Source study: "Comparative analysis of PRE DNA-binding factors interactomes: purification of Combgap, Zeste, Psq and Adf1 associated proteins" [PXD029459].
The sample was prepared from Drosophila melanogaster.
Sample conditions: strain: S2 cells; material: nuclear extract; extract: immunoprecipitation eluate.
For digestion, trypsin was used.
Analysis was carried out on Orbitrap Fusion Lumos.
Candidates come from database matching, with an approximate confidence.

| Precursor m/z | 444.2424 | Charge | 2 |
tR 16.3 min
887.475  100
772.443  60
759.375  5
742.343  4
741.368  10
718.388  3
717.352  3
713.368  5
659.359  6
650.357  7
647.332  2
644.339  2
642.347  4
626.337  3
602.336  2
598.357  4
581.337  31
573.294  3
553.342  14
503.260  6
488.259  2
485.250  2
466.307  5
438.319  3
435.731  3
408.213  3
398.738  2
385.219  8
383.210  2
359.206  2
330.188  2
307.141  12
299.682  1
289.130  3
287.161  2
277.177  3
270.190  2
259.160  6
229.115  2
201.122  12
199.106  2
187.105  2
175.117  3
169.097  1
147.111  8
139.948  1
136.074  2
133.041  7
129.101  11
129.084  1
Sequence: DIRPVC[Carbamidomethyl]K (prob. 98%)
Modified residues: carbamidomethylation on C6
Calculated monoisotopic mass: 886.4695 Da
Explained intensity: 80%
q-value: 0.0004
Precursor neutral mass: 886.470 Da
Order not fixed by the main ion series: P4-V5
Peak identities:
* 147.111 = y(1)
* 307.141 = y(2)
* 503.260 = y(4)
* 659.359 = y(5)
* 330.188 = y(5)^2
* 772.443 = y(6)
* 229.115 = b(2)
* 385.219 = b(3)
* 581.337 = b(5)
* 741.368 = b(6)
* 129.101 = y(1)-H2O
* 289.130 = y(2)-H2O
* 485.250 = y(4)-H2O
* 201.122 = a(2)
* 553.342 = a(5)
* 713.368 = a(6)
* 435.731 = parent-NH3^2
* 887.475 = parent
* 270.190 = int IR
* 466.307 = int IRPV
* 133.041 = imm C(cam)